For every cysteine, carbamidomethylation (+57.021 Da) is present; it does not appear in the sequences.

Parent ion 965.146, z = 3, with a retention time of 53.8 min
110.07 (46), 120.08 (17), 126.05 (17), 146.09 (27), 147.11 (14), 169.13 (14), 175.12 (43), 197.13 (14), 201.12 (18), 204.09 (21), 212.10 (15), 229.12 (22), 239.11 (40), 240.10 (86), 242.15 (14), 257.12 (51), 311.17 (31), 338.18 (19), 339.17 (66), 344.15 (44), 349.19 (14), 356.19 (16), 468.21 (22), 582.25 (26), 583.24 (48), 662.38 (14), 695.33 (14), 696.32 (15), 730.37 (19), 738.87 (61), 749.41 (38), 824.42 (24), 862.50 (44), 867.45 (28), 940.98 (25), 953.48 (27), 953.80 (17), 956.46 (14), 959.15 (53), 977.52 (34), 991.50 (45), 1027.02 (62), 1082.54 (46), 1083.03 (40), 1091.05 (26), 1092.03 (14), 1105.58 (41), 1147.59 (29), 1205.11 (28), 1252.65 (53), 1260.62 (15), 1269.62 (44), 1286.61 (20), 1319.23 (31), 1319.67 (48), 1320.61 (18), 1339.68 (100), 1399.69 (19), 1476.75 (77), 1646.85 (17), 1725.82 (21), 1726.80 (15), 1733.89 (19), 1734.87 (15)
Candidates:
1. QQVEDLQATFSGIHSFQDLSSSVLTR, near certain, 99%
Elemental formula: C125H197N35O44
Calculated mass: 2892.4254 Da
Cleavages seen: 19 of 25
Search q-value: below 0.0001
Taxon: Bos taurus
Stretches of unproven order: G12-I13, S21-T25
Assigned peaks:
1339.68 → y12
240.10 → b2-NH3
1476.75 → y13
339.17 → b3-NH3
1027.02 → y19++
738.87 → y13++
959.15 → precursor-H2O+++
1252.65 → y11
257.12 → b2
583.24 → b5-NH3
1082.54 → y20-NH3++
110.07 → immonium H
991.50 → y18++
862.50 → y8
1269.62 → y23++
344.15 → internal-VED
175.12 → y1
1105.58 → y10
239.11 → b2-H2O
749.41 → y7
977.52 → y9
1147.59 → y21++
1205.11 → y22++
867.45 → y16++
1091.05 → y20++
582.25 → b5-H2O
940.98 → y17++
468.21 → b4-NH3
229.12 → internal-VE
1286.61 → b12-H2O
1733.89 → y16
1399.69 → b13-H2O
730.37 → y13-NH3++
338.18 → b3-H2O
201.12 → internal-LS
120.08 → immonium F
1646.85 → y15
356.19 → b3
696.32 → b6-NH3
1260.62 → y23-H2O++
662.38 → y6
695.33 → b6-H2O
242.15 → internal-LQ

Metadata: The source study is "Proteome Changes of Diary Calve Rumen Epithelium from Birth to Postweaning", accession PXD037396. The biological material was derived from Bos taurus. The proteins underwent trypsin digestion. Acquired on Q Exactive HF with HCD.